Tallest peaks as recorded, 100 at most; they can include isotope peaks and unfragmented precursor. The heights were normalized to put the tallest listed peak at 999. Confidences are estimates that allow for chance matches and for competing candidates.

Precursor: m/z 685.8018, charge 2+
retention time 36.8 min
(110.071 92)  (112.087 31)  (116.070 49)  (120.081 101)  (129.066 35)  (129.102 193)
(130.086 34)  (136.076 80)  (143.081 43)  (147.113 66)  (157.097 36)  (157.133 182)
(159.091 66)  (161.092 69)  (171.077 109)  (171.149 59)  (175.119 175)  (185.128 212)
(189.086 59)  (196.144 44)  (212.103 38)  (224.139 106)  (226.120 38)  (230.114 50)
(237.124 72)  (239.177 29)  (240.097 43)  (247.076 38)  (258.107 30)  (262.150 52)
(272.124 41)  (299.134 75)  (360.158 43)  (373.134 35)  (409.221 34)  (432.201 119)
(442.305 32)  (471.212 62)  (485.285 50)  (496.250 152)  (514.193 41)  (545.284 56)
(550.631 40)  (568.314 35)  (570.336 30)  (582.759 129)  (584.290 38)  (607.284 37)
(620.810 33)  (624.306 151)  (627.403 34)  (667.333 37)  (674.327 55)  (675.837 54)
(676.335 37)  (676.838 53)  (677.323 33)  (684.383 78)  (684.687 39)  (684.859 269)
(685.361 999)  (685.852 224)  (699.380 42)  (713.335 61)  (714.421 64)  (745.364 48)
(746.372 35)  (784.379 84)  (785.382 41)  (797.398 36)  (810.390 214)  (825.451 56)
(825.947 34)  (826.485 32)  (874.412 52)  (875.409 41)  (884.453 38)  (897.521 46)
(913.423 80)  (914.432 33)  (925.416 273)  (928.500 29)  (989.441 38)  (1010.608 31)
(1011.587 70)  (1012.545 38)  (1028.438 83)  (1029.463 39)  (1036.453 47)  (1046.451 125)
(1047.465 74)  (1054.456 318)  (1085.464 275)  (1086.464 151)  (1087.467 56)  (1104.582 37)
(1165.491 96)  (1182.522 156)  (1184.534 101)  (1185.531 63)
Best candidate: STQEDWQSFSR [99%]
Elemental formula: C58H83N17O22; Share of listed intensity explained: 28%; Backbone bonds with an ion: 9 of 10; From protein: Rho guanine nucleotide exchange factor 12 (Arhgef12, Q8R4H2); Protein positions: 1273-1283; Taxon: Mus musculus; Neutral mass: 1369.589 Da
Peaks accounted for: 112.087 -> imm R-NH3, 120.081 -> imm F, 159.091 -> imm W, 161.092 -> a2, 171.077 -> b2-H2O, 175.119 -> y1, 189.086 -> b2, 262.150 -> y2, 299.134 -> b3-H2O, 373.134 -> internal QED, 409.221 -> y3, 496.250 -> y4, 582.759 -> y9-H2O++, 607.284 -> y5-NH3, 624.306 -> y5, 810.390 -> y6, 925.416 -> y7, 1036.453 -> y8-H2O, 1054.456 -> y8, 1165.491 -> y9-NH3, 1182.522 -> y9

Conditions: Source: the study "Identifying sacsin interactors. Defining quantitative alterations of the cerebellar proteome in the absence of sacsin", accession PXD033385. The study covers Homo sapiens and Mus musculus. Sample details: strain: C57BL/6; material: cerebellum; genotype: Sacs knockout; extract: whole tissue lysate (8 M urea); method: Orbitrap Exploris 480. Protease: trypsin. Which fragmentation method? HCD.